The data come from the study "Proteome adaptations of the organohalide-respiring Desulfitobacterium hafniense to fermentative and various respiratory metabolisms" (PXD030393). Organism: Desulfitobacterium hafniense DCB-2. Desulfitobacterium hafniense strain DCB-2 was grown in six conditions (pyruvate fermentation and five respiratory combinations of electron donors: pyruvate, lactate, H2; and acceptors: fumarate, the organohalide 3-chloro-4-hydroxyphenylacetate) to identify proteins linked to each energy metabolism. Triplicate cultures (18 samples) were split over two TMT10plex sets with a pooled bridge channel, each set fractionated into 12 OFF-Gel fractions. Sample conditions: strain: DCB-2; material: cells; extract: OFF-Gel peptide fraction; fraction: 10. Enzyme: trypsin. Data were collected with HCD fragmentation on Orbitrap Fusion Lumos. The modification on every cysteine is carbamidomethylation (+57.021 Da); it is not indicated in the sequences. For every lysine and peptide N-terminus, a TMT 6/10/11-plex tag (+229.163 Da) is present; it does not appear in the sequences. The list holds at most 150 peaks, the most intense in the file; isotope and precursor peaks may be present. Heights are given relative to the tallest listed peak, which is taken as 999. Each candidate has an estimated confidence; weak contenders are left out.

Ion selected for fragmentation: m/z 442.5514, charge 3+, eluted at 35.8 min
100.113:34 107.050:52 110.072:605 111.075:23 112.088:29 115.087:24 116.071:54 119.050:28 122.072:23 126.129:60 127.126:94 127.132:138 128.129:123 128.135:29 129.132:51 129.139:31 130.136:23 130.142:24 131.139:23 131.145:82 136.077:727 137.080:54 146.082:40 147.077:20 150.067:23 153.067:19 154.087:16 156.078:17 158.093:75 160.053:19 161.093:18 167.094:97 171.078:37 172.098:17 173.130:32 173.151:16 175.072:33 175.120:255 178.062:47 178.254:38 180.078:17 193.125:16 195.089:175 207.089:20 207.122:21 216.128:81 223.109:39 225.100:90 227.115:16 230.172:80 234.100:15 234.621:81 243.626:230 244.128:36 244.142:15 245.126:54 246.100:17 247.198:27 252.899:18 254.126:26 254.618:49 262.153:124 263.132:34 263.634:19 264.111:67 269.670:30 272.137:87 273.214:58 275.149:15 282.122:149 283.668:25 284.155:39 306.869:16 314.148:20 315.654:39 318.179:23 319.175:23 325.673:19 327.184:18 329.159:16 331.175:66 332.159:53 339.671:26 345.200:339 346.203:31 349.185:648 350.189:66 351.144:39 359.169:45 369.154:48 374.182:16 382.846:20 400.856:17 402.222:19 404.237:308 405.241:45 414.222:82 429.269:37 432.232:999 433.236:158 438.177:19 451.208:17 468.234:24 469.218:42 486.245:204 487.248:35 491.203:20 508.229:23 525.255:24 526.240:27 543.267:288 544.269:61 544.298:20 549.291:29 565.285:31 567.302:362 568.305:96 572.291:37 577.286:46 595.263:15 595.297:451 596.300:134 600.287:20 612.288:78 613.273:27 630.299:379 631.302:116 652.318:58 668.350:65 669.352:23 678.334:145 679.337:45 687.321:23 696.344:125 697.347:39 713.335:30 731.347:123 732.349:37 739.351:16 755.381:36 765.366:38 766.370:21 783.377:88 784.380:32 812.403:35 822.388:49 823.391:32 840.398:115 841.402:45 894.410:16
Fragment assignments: y1 (175.120), y2 (262.153), y3 (349.185), y4 (486.245), y4^2+ (243.626), y5 (543.267), y5^2+ (272.137), y6 (630.299), y6^2+ (315.654), y7 (731.347), y8 (894.410), b1 (345.200), b2 (432.232), b3 (595.297), b4 (696.344), b5 (783.377), b6 (840.398), y1-17 (158.093), y2-18 (244.142), y2-17 (245.126), y3-18 (331.175), y3-17 (332.159), y4-18 (468.234), y4-17 (469.218), y4-18^2+ (234.621), y5-18 (525.255), y5-17 (526.240), y5-18^2+ (263.132), y6-18 (612.288), y6-17 (613.273), y7-18 (713.335), b2-18 (414.222), b3-18 (577.286), b4-18 (678.334), b5-18 (765.366), b6-18 (822.388), a2 (404.237), a3 (567.302), a4 (668.350), a5 (755.381), a6 (812.403), int. SS-28 (147.077), int. GH-28 (167.094), int. SS (175.072), int. GH (195.089), int. HS-18 (207.089), int. HS (225.100), int. SGH-18 (264.111), int. SGH (282.122), int. SGHS (369.154), imm. H (110.072), imm. R-17 (112.088), imm. Y (136.077), intact tag (230.172), reporter ion (126.129), reporter ion (127.126), reporter ion (127.132), reporter ion (128.129), reporter ion (128.135), reporter ion (129.132), reporter ion (129.139), reporter ion (130.136), reporter ion (130.142), reporter ion (131.139), reporter ion (131.145), imm. H M+1 (111.075), imm. Y M+1 (137.080), y4^2+ M+1 (244.128), y5-18^2+ M+1 (263.634), b1 M+1 (346.203), y3 M+1 (350.189), a2 M+1 (405.241), b2 M+1 (433.236), y4 M+1 (487.248), y5 M+1 (544.269), a3 M+1 (568.305), b3 M+1 (596.300), y6 M+1 (631.302), a4 M+1 (669.352), b4-18 M+1 (679.337), b4 M+1 (697.347), y7 M+1 (732.349), b5-18 M+1 (766.370), b5 M+1 (784.380), b6-18 M+1 (823.391), b6 M+1 (841.402)
Possible identities:
1. DSYTSGHSSR: 0.99
Modified residues: only the fixed ones
Calculated monoisotopic mass: 1324.6210 Da
Explained intensity: 85%
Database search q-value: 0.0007
From protein: Metal dependent phosphohydrolase (Dhaf_0459, B8G203)
Location: 245-254
Order taken from the database: none